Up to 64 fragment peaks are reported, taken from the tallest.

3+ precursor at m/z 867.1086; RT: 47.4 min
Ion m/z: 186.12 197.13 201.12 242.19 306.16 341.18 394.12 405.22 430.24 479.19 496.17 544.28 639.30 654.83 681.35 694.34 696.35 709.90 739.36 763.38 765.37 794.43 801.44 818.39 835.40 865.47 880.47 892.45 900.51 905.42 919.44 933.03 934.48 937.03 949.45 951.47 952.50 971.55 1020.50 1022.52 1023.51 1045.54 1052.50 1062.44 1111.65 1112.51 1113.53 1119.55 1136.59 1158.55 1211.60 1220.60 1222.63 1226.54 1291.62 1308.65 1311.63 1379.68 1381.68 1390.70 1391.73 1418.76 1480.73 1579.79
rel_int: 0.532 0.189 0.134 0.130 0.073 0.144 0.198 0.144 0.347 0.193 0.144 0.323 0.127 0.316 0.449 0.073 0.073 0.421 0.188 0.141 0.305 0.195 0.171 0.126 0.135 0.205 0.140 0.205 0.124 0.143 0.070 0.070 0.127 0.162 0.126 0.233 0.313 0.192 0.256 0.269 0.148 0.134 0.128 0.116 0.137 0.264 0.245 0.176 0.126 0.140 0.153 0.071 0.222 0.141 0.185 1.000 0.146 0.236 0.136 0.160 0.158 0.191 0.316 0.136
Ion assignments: 430.24 [y4], 544.28 [y5], 681.35 [y6], 341.18 [y6²⁺], 794.43 [y7], 865.47 [y8], 952.50 [y9], 1112.51 [y10], 1211.60 [y11], 1308.65 [y12], 654.83 [y12²⁺], 1379.68 [y13], 1480.73 [y14], 1579.79 [y15], 186.12 [b1], 763.38 [b5], 949.45 [b6], 1020.50 [b7], 1119.55 [b8], 1220.60 [b9], 934.48 [y9-H2O], 1291.62 [y12-NH3], 951.47 [b16-NH3²⁺], 197.13 [internal-PV], 201.12 [internal-VT], 479.19 [internal-WYE]
What it could be:
1. [+57.0215]-KVWYEWAVTAPVC[+57.0215]SAIHNPTGR (70%)
2. K[+57.0215]VWYEWAVTAPVC[+57.0215]SAIHNPTGR (20%)
Same sequence; the site is what is uncertain.
Taxon: Homo sapiens

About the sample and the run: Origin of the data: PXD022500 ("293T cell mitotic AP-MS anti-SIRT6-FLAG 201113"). This sample is of Homo sapiens origin. Recorded for this sample: strain: HEK293T; material: cells; treatment: paclitaxel (mitotic arrest); time: mitosis; medium: DMEM with 10% fetal bovine serum; extract: anti-FLAG immunoprecipitation, in-gel digest. The protease here was trypsin. Spectra from Q Exactive HF, fragmentation method HCD.